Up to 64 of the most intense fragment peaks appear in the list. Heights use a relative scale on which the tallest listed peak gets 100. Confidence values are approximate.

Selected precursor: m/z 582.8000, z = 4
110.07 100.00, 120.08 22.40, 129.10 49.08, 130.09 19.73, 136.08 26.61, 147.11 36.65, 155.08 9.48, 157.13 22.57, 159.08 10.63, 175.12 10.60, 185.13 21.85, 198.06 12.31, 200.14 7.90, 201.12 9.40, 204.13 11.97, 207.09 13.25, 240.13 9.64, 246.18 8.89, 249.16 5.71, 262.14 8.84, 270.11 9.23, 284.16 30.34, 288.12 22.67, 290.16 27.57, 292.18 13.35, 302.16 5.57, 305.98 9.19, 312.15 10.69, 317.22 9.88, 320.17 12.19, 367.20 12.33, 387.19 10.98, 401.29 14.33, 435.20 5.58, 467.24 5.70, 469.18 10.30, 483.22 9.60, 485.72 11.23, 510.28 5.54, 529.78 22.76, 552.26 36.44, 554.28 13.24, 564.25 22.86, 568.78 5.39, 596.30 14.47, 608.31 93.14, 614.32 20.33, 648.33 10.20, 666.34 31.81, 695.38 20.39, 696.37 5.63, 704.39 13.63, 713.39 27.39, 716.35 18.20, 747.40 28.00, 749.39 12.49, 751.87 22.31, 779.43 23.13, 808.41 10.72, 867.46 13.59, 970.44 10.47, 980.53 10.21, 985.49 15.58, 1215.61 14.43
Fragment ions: 147.11 (y1 +K); 246.18 (y2 +V); 317.22 (y3 +A); 1215.61 (y11); 608.31 (y11^2); 716.35 (y13^2 +TD); 751.87 (y14^2 +A); 808.41 (y15^2 +I); 648.33 (y18^3 +DLV); 614.32 (b6); 713.39 (b7 +V); 129.10 (y1-H2O); 130.09 (y1-NH3); 240.13 (b2-H2O); 483.22 (b5-H2O); 596.30 (b6-H2O); 695.38 (b7-H2O); 980.53 (b10-H2O); 270.11 (int ATD-H2O); 288.12 (int ATD)
First choice: EKGADLVIATDPDC[+57.0215]DRVGVAVK - 0.90
Mods: carbamidomethylation on C14 | Chemical formula: C98H166N28O35S | Bonds covered: 9 of 21 | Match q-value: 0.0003 | From protein: Phosphoglucomutase (pgm, Q186D0) | Protein positions: 293-314 | Organism: Clostridioides difficile

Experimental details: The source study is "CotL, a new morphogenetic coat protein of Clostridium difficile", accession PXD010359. The specimen is from Clostridioides difficile 630. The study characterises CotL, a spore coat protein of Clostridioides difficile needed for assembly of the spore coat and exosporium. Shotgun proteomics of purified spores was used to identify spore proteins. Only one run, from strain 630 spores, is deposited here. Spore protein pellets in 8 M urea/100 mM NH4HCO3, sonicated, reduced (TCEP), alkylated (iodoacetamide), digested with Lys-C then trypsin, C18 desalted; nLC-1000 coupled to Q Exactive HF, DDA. Proteolysis: trypsin. Recorded with HCD fragmentation (instrument: Q Exactive HF).